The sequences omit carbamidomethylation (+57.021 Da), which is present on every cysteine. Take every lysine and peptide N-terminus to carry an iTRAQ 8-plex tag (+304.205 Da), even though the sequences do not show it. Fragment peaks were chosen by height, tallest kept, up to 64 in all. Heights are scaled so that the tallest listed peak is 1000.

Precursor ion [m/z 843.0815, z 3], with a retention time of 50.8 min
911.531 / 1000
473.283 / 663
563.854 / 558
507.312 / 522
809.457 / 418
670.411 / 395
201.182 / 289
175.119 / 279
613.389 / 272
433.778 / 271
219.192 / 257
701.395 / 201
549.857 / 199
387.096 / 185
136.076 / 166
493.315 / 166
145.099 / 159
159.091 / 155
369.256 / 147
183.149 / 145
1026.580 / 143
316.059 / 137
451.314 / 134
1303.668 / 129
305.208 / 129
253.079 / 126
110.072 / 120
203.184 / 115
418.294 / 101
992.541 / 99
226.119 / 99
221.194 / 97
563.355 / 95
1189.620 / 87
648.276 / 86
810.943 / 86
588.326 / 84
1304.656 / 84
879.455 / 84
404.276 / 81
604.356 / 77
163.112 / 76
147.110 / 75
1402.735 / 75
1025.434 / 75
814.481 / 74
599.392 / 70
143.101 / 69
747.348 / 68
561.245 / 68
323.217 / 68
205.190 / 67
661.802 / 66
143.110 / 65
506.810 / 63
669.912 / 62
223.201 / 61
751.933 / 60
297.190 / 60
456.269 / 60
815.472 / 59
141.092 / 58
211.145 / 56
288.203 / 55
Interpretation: LAN(deam)GM(ox)ALPAGVWYDVSPCER
ID confidence: good, 85%
Chemical formula: C104[13C]7H171N28[15N]O34S2 | Calculated mass: 2526.2190 Da | Bond coverage: 9 of 19 | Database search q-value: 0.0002 | Source protein: Putative hemocytin (C7M84_019118, A0A3R7P7D5) | Location: 1213-1232 | Protein's organism: Penaeus vannamei
Interpreted peaks: 175.119 = y1, 136.076 = Imm-Y, 159.091 = Imm-W, 418.294 = b1, 992.541 = b7, 648.276 = y5, 879.455 = b6, 604.356 = b3, 1025.434 = y8, 747.348 = y6, 561.245 = y4

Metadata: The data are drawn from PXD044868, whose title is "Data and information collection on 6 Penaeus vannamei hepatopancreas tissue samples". Derived from Penaeus vannamei. Sample details: material: hepatopancreas; treatment: white spot syndrome virus infection; time: 12 h post infection. The proteins were cleaved with trypsin. Mass spectrometer used: Q Exactive HF.